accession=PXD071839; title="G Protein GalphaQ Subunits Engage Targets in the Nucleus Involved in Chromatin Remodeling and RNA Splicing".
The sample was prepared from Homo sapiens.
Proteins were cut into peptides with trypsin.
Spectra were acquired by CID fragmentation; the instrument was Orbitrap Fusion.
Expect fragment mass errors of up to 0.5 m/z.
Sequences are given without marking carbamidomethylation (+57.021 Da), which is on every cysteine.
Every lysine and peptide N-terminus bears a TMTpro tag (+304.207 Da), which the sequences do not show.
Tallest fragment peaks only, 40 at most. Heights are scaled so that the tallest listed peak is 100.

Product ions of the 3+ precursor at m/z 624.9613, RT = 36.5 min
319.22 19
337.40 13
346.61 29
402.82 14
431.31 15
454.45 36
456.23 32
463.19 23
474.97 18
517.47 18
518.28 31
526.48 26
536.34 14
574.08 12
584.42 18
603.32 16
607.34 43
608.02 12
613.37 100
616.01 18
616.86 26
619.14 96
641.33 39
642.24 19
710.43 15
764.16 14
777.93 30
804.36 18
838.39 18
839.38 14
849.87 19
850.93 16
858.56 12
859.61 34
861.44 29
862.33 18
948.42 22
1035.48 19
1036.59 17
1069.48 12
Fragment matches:
ion	m/z
y3	319.22
y4	456.23
y5	584.42
y6	641.33
y7	804.36
y7 2+	402.82
y8	861.44
y8 2+	431.31
y9	948.42
y9 2+	474.97
y10	1035.48
y10 2+	518.28
b3	536.34
b5	710.43
b6	838.39
b9	1069.48
b13 2+	777.93
b15 2+	849.87
b9-H2O 2+	526.48
b10-H2O 2+	608.02
b10 2+ or y12-H2O 2+	616.86
prec-H2O 3+	619.14
y6 13C	642.24
y8 13C	862.33
Plausible peptides:
#1 SSGSSQSSGYGQHGSR (99%)
Molecular formula: C68[13C]7H118N24[15N]2O30
Precursor mass error: -3.3 ppm
Source protein: Filaggrin-2 (FLG2, Q5D862)
Precursor neutral mass: 1871.862 Da